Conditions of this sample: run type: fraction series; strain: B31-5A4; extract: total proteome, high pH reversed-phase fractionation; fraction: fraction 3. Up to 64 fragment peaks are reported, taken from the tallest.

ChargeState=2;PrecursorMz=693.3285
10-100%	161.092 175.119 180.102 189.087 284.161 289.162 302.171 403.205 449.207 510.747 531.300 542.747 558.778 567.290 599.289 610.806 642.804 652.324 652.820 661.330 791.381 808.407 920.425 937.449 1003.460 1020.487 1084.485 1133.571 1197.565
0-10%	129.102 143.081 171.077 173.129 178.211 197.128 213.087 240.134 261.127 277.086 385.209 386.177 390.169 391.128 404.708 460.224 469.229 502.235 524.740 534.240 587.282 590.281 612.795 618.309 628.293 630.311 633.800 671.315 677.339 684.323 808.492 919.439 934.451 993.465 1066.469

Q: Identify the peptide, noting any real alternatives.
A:
1. TSLM[+15.9949]ENYKNNR (confidence 99%)

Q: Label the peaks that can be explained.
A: 175.119 is y1, 289.162 is y2, 403.205 is y3, 531.300 is y4, 808.407 is y6, 404.708 is y6^2, 937.449 is y7, 469.229 is y7^2, 1084.485 is y8, 542.747 is y8^2, 1197.565 is y9, 599.289 is y9^2, 642.804 is y10^2, 189.087 is b2, 302.171 is b3, 449.207 is b4, 386.177 is y3-17, 677.339 is y5-17, 791.381 is y6-17, 919.439 is y7-18, 920.425 is y7-17, 460.224 is y7-18^2, 1020.487 is y8-64, 1066.469 is y8-18, 510.747 is y8-64^2, 1133.571 is y9-64, 567.290 is y9-64^2, 590.281 is y9-18^2, 610.806 is y10-64^2, 633.800 is y10-18^2, 171.077 is b2-18, 284.161 is b3-18, 385.209 is b4-64, 628.293 is b6-64, 161.092 is a2, 661.330 is precursor-64^2, 684.323 is precursor-18^2, 261.127 is internal-LM[+15.9949], 277.086 is internal-M[+15.9949]E, 390.169 is internal-LM[+15.9949]E, 391.128 is internal-M[+15.9949]EN